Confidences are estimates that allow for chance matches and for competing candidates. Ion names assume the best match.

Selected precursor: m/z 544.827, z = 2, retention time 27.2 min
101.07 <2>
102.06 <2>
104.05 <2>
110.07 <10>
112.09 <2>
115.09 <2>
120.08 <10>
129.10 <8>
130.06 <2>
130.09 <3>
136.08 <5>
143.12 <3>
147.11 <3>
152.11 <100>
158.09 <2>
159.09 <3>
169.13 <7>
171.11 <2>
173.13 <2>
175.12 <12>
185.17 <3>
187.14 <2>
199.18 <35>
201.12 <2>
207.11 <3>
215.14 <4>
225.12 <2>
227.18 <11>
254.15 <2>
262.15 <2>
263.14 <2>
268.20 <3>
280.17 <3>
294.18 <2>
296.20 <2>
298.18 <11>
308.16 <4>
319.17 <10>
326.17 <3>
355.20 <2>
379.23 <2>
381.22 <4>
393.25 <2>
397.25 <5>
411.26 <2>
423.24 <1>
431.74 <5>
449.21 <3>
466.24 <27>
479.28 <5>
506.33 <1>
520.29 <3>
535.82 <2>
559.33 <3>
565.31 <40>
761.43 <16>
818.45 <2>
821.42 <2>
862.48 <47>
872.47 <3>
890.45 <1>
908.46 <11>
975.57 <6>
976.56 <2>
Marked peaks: 112.09 R-NH3 immonium | 120.08 F immonium | 158.09 y1-NH3 | 175.12 y1 | 187.14 int LT-CO | 199.18 a2 | 215.14 int LT | 227.18 b2 | 262.15 y2 | 268.20 int K[Crotonyl]V-CO | 280.17 int TK[Crotonyl]-H2O | 296.20 int K[Crotonyl]V | 298.18 int TK[Crotonyl] | 319.17 y3 | 379.23 int TK[Crotonyl]V-H2O | 381.22 y6 2+ | 393.25 int LTK[Crotonyl]-H2O | 397.25 int TK[Crotonyl]V | 411.26 int LTK[Crotonyl] | 431.74 y7 2+ | 449.21 y4-NH3 | 466.24 y4 | 479.28 y8-H2O 2+ | 506.33 b4-H2O | 535.82 precursor-H2O 2+ | 565.31 y5 | 761.43 y6 | 862.48 y7 | 975.57 y8
First choice: LLTK[Crotonyl]VFGSR
P(correct): 0.99
Competing matches: none close
PTMs: crotonylation on K4; Theoretical neutral mass: 1087.6390 Da; Share of listed intensity explained: 57%; Bonds covered: 8 of 8; Source protein: Protein translocase subunit SecA (secA, Q8X996); Position in protein: 5-13; Order taken from the database: none

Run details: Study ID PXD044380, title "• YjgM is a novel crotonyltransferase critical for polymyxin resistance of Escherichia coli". The sample was taken from Escherichia coli. Sample details: material: whole-cell protein; genotype: wild type; extract: crotonyl-lysine peptide enrichment. Proteolysis: trypsin. Setup: Q Exactive, HCD.